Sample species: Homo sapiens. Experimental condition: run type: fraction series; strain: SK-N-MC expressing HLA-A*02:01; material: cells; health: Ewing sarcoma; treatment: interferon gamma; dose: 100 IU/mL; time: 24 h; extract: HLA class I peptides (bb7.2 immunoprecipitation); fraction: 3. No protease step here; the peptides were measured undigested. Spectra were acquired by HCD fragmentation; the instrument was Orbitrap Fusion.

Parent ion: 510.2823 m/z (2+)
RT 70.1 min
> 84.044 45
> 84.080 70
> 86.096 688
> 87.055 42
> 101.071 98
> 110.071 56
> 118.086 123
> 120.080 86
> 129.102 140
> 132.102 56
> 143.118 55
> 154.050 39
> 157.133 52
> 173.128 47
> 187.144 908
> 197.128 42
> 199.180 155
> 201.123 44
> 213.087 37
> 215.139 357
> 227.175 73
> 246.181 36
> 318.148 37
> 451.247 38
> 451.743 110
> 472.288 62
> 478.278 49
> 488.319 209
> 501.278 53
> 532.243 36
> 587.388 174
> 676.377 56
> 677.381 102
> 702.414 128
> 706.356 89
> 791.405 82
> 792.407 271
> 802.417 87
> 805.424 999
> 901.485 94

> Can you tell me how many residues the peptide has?
It contains 9 residues.

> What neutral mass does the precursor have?
Mass (neutral) 1018.550 Da, computed as (m/z − 1.00728) × 2.

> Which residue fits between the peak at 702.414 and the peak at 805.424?
The peaks are 103.010 apart, matching cysteine (C) with residue mass 103.009.

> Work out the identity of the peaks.
118.09 is y1; 488.32 is y4; 587.39 is y5; 702.41 is y6; 805.42 is y7; 215.14 is b2; 318.15 is b3; 532.24 is b5; 451.74 is b8(2+); 901.49 is y8-NH3; 451.25 is y8-NH3(2+); 197.13 is b2-H2O; 187.14 is a2; 501.28 is p-H2O(2+); 173.13 is int VT-CO; 201.12 is int VT; 86.10 is Imm-L/I

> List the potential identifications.
- TLCDVTLRV	confident, 99%

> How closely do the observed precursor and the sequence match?
By calculation the m/z is 510.2813, which means an error of +1.9 ppm.

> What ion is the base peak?
Ion: y7. m/z: 805.424. Corresponds to the last 7 residues (CDVTLRV), charge 1+.